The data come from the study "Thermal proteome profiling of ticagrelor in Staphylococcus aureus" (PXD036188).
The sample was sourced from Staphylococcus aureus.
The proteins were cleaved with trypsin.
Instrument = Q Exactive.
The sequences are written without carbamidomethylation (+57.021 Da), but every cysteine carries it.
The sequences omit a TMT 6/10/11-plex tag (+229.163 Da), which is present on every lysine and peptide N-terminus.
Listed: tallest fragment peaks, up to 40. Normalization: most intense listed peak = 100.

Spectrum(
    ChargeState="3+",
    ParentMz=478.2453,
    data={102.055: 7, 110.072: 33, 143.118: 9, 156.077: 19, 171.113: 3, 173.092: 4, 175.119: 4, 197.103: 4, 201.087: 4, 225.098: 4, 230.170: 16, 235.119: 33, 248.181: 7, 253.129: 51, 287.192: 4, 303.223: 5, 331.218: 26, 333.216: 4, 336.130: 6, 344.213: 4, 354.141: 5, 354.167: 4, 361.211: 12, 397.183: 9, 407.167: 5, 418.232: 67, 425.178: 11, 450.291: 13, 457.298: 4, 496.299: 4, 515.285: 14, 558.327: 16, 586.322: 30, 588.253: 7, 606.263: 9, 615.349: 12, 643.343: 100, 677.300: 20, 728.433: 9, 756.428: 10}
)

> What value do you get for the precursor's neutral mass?
It is 1431.714 Da, since (m/z − 1.00728) × 3 gives that value.

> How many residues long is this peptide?
It has 12 residues.

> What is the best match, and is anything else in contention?
MGPAGLAESHPH, probability 0.99

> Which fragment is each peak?
643.343 -> b5; 418.232 -> b2; 253.129 -> y2; 235.119 -> y2-H2O; 110.072 -> immonium H; 586.322 -> b4; 677.300 -> y6; 156.077 -> y1; 230.170 -> whole tag; 558.327 -> a4; 515.285 -> b3; 361.211 -> b1; 615.349 -> a5; 425.178 -> int. AESH; 756.428 -> b6; 143.118 -> int. GL-CO; 728.433 -> a6; 606.263 -> y5; 588.253 -> y5-H2O; 102.055 -> immonium E; 336.130 -> int. ESH-H2O; 354.141 -> int. ESH; 173.092 -> int. AE-CO; 333.216 -> a1; 197.103 -> int. SH-CO; 225.098 -> int. SH; 201.087 -> int. AE; 171.113 -> int. GL

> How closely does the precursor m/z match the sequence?
theoretical_mz=478.2450; error=+0.6 ppm.

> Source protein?
Inosine-5'-monophosphate dehydrogenase (guaB, P65169), residues 464 to 475.

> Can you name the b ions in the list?
b1, b2, b3, b4, b5 and b6.

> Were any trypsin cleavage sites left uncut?
There are none.